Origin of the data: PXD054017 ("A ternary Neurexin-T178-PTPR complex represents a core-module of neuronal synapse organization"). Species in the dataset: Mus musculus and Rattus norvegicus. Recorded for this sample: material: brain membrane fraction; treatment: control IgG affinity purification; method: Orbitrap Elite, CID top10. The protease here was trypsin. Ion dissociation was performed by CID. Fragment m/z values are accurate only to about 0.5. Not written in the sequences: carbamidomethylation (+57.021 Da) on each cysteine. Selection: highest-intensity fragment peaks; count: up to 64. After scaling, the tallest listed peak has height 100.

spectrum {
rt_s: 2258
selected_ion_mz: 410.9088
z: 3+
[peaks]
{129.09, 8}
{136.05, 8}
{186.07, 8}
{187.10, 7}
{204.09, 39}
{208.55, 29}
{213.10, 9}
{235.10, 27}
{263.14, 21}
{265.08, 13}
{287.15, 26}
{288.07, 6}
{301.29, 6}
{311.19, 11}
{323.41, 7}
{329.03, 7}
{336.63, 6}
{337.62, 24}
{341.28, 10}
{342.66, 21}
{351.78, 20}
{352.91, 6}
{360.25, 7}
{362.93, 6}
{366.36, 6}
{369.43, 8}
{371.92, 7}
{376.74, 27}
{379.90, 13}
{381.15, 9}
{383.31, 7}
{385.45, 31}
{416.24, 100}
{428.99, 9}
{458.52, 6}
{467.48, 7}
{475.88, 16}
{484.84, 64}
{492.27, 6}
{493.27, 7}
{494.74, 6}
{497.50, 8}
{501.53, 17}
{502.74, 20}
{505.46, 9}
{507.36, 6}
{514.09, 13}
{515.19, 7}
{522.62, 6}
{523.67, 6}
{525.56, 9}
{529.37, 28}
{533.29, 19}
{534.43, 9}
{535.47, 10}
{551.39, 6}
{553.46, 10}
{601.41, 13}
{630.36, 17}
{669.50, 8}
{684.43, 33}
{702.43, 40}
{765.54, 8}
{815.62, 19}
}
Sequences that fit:
  YVKPITLPDGK	0.99
Mods: none | Chemical formula: C58H95N13O16 | Theoretical neutral mass: 1229.7020 Da | Precursor error: +2.1 ppm | Matched intensity: 46% | Cleavages seen: 5 of 10 | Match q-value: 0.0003 | Protein: Double zinc ribbon and ankyrin repeat-containing protein 1 (Dzank1, Q8C008) | Protein's organism: Mus musculus | Neutral mass: 1229.705 Da
Fragment assignments:
416.24 y4
484.84 y9²⁺
702.43 b6
204.09 y2
684.43 b6-H2O
529.37 y5
235.10 a2
263.14 b2
351.78 b6²⁺
815.62 b7
630.36 y6
265.08 y5²⁺
601.41 b5
505.46 b9-H2O²⁺
129.09 y1-H2O